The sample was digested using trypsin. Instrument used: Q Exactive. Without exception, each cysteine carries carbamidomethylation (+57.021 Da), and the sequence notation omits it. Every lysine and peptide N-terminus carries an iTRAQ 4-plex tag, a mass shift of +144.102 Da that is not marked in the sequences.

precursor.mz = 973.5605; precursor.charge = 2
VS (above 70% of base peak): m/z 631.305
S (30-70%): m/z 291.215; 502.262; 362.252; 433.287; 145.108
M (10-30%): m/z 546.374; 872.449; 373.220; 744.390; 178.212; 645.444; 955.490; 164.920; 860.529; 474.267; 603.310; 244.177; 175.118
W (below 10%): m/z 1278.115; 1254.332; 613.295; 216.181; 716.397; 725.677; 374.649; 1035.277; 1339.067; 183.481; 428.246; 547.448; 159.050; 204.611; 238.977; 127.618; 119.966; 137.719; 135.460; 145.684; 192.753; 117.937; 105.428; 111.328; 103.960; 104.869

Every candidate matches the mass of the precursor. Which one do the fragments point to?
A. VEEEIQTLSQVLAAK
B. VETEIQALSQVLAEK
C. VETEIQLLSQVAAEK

A
Matches among the b and y ions: 12 for A, 6 for B and 6 for C.

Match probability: 0.99
Peaks accounted for: 145.108 [intact tag], 216.181 [a1], 244.177 [b1], 291.215 [y1], 362.252 [y2], 373.220 [b2], 433.287 [y3], 474.267 [a3], 502.262 [b3], 546.374 [y4], 603.310 [a4], 613.295 [b4-H2O], 631.305 [b4], 645.444 [y5], 716.397 [a5], 744.390 [b5], 860.529 [y7], 872.449 [b6], 955.490 [b7-H2O]